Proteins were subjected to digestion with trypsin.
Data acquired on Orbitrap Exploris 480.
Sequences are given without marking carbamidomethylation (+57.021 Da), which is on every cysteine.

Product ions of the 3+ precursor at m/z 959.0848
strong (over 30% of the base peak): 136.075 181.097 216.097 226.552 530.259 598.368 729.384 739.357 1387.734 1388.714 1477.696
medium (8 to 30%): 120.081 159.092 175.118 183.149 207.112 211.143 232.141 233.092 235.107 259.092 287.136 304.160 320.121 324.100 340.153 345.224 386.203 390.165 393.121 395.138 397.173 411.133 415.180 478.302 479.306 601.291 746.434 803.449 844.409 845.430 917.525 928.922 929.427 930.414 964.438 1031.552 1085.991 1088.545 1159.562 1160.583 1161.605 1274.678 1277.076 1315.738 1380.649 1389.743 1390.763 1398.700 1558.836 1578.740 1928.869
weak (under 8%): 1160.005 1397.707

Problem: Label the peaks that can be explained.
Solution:
ion	m/z
y1	175.118
y2	304.160
y4	530.259
y5	601.291
y6	729.384
y7	844.409
y9	1088.545
y11	1380.649
y12	1477.696
y12++	739.357
y13	1578.740
y15++	928.922
y16++	964.438
y18++	1085.991
b2	324.100
b3	411.133
y2-NH3	287.136
b3-H2O	393.121
int. SF-CO	207.112
int. SF	235.107
int. EE	259.092
int. PYE	390.165
int. CSF	395.138
F immonium	120.081
Y immonium	136.075
W immonium	159.092

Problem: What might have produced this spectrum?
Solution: YCSFFGWADYTPYEMIDKAPEER
Posterior probability: 0.99

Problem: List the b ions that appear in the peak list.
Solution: b2 and b3.

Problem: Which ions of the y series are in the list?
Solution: y1, y2, y4, y5, y6, y7, y9, y11, y12, y13, y15, y16 and y18.

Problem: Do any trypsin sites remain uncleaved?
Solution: The count is 1, after K18.

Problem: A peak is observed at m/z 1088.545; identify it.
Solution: At m/z 1088.545 the ion is y9, which denotes the last 9 residues (MIDKAPEER), charge 1+.